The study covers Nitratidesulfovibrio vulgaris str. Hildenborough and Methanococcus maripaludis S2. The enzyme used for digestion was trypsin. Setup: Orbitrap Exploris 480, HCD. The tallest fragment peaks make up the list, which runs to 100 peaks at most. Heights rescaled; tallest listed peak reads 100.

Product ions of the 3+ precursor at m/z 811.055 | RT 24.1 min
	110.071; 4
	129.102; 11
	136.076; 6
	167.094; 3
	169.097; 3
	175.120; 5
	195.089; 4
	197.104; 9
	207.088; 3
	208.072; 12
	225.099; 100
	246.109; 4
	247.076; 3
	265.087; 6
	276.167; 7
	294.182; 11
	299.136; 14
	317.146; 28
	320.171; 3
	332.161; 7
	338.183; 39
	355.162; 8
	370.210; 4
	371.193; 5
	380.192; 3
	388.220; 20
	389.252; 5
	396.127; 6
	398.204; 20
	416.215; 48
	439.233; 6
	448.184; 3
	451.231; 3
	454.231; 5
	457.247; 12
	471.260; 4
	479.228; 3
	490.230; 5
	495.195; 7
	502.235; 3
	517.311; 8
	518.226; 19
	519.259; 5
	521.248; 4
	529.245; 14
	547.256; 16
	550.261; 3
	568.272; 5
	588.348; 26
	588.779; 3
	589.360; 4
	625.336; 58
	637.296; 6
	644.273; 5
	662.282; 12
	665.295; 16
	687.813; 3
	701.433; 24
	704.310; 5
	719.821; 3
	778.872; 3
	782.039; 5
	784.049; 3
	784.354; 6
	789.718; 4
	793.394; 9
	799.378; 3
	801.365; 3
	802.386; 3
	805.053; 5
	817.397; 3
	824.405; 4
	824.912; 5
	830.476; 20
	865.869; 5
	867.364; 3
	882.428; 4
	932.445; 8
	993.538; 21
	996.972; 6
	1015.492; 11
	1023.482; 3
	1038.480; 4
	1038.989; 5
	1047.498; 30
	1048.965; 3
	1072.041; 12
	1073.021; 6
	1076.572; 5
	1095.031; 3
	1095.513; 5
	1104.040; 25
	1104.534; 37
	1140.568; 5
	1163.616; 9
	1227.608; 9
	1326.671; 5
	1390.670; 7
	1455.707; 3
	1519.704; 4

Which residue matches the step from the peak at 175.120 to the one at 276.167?
The gap is 101.047, which matches threonine (T), residue mass 101.048.

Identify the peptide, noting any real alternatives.
SHITETDKEYSM[Oxidation]YEIAQITR
Assignment confidence: 99%

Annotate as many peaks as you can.
y1 175.12; y2 276.17; y3 389.25; y4 517.31; y5 588.35; y6 701.43; y7 830.48; y8 993.54; y9 1140.57; y10 1227.61; y11 1390.67; y12 1519.70; y13^2 824.41; y15^2 932.45; y16^2 996.97; y17^2 1047.50; y18^2 1104.04; b2 225.10; b3 338.18; b4 439.23; b5 568.27; b7 784.35; b9^2 521.25; b12^2 719.82; b14^2 865.87; y9-64 1076.57; y10-64 1163.62; y11-64 1326.67; y12-64 1455.71; y17-64^2 1015.49; y17-18^2 1038.48; y17-17^2 1038.99; y18-64^2 1072.04; y18-18^2 1095.03; y18-17^2 1095.51; b2-18 207.09; b3-18 320.17; b5-18 550.26; b9-18 1023.48; b11-18^2 637.30; a2 197.10; p-64^3 789.72; p-18^3 805.05; imm(H) 110.07; imm(Y) 136.08; y13^2+i 824.91; y18^2+i 1104.53

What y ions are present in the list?
y1, y2, y3, y4, y5, y6, y7, y8, y9, y10, y11, y12, y13, y15, y16, y17 and y18.

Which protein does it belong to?
Tungsten containing formylmethanofuran dehydrogenase, subunit A (fwdA, Q6LXU8, Methanococcus maripaludis), residues 423 to 442.

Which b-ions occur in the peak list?
b2, b3, b4, b5, b7, b9, b12 and b14.